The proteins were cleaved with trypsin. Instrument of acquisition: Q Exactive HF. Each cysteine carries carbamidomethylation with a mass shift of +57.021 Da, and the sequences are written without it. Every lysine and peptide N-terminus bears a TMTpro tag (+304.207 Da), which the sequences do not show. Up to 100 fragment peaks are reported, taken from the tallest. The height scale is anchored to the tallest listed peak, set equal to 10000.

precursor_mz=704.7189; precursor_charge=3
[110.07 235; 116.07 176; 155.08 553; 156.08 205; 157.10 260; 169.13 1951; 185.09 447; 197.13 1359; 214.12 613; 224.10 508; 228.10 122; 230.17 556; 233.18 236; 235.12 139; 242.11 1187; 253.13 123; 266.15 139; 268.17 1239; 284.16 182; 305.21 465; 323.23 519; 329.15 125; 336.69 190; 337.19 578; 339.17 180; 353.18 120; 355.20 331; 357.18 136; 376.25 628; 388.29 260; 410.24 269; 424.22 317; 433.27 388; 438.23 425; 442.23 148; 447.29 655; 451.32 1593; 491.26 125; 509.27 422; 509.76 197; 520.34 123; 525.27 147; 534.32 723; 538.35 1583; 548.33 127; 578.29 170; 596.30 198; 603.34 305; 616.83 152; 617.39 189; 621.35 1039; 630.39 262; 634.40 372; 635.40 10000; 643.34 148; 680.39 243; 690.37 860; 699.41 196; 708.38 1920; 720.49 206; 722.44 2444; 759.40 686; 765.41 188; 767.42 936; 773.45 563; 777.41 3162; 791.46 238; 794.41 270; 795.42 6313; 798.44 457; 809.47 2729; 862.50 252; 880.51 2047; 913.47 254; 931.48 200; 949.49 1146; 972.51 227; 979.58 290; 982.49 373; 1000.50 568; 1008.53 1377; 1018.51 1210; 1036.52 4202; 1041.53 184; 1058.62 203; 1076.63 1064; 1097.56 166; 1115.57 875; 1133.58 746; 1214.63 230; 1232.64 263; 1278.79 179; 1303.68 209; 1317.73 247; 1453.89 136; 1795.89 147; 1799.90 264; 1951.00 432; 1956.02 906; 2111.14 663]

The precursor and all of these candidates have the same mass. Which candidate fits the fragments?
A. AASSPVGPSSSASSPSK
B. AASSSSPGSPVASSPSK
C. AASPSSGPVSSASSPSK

B, i.e. AASSSSPGSPVASSPSK. Matched ions (b and y): 12 for A, 19 for B and 11 for C.

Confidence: 99%
Assignments:
155.08 PG internal
157.10 SP-CO internal
169.13 PV-CO internal
185.09 SP internal
197.13 PV internal
224.10 SPG-H2O internal
242.11 SPG internal
266.15 SPV-H2O internal
268.17 PVA internal
284.16 SPV internal
305.21 whole tag
329.15 SSPG internal
339.17 PGSP internal
355.20 SPVA internal
376.25 b1
438.23 PGSPV internal
442.23 PVASS internal
447.29 b2
451.32 y1
509.27 PGSPVA internal
520.34 y2-H2O
534.32 b3
538.35 y2
603.34 b4-H2O
617.39 y3-H2O
621.35 b4
635.40 y3
680.39 a5
690.37 b5-H2O
708.38 b5
722.44 y4
767.42 a6
777.41 b6-H2O
791.46 y5-H2O
795.42 b6
809.47 y5
862.50 y6-H2O
880.51 y6
931.48 b8-H2O
949.49 b8
1008.53 a9
1018.51 b9-H2O
1036.52 b9
1058.62 y8-H2O
1076.63 y8
1115.57 b10-H2O
1133.58 b10
1214.63 b11-H2O
1232.64 b11
1303.68 b12
1317.73 y11